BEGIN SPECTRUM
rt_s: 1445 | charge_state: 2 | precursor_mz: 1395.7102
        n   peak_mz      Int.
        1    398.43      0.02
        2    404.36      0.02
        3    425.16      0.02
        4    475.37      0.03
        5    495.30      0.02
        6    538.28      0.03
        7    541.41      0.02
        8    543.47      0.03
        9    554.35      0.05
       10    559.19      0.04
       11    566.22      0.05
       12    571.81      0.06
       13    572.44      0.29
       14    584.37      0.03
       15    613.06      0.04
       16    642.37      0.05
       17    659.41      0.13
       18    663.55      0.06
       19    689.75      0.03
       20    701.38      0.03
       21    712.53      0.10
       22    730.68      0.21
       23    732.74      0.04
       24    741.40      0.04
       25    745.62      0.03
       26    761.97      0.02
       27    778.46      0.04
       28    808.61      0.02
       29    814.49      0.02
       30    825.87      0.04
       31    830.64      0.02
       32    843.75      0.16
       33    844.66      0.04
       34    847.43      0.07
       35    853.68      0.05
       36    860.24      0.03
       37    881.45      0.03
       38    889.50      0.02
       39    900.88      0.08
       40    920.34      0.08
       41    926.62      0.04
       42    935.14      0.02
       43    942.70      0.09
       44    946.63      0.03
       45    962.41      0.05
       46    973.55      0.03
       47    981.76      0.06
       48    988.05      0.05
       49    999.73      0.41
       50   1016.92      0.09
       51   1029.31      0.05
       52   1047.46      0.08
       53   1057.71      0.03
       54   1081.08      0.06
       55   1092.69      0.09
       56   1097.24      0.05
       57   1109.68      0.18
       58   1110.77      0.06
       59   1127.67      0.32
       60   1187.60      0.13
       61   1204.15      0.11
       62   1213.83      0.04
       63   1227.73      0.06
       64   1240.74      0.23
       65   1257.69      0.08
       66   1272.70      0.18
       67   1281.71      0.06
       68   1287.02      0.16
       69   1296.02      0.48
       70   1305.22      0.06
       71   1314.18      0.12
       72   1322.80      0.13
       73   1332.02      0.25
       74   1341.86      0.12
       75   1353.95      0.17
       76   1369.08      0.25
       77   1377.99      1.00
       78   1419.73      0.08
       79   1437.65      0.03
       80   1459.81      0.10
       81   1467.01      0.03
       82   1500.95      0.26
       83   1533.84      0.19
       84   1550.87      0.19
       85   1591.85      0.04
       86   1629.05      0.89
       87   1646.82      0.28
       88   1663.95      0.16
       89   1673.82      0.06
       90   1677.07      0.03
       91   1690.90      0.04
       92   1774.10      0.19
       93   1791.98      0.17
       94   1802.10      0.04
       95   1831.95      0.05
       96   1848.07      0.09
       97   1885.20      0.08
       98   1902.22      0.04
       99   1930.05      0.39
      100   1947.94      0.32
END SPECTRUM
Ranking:
1. EAPSDMQC[Carbamidomethyl]KDKFLLQGVIASPGVTAK, very high
Mods: carbamidomethylation on C8
Molecular formula: C121H200N32O39S2
Mass error: -1.2 ppm
Matched intensity: 57%
Neutral mass: 2789.406 Da
Peaks accounted for: 475.37 [y5], 572.44 [y6], 659.41 [y7], 730.68 [y8], 843.75 [y9], 942.70 [y10], 999.73 [y11], 1127.67 [y12], 1240.74 [y13], 1353.95 [y14], 1500.95 [y15], 1629.05 [y16], 1016.92 [y19^2], 1296.02 [y24^2], 1047.46 [b9], 1437.65 [b12], 1550.87 [b13], 1663.95 [b14], 1791.98 [b15], 1947.94 [b17], 712.53 [y8-H2O], 981.76 [y11-H2O], 1109.68 [y12-H2O], 741.40 [b7-H2O], 1272.70 [b11-H2O], 1419.73 [b12-H2O], 1533.84 [b13-NH3], 1646.82 [b14-NH3], 1774.10 [b15-H2O], 1831.95 [b16-NH3], 1930.05 [b17-H2O], 844.66 [y9 M+1]

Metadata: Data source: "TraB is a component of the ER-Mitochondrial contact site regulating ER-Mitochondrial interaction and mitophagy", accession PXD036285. Sample species: Arabidopsis thaliana. Tandem affinity purification of a tagged ER protein (VAP27-1) from Arabidopsis cell suspension cultures to find interacting proteins, including the mitochondrial TraB family protein. Experimental condition: material: cell suspension culture; strain: PSB-D. Proteolysis was carried out with trypsin. Note that the instrument was LTQ Orbitrap Velos. Fragment masses are of low resolution, good to about 0.5 m/z.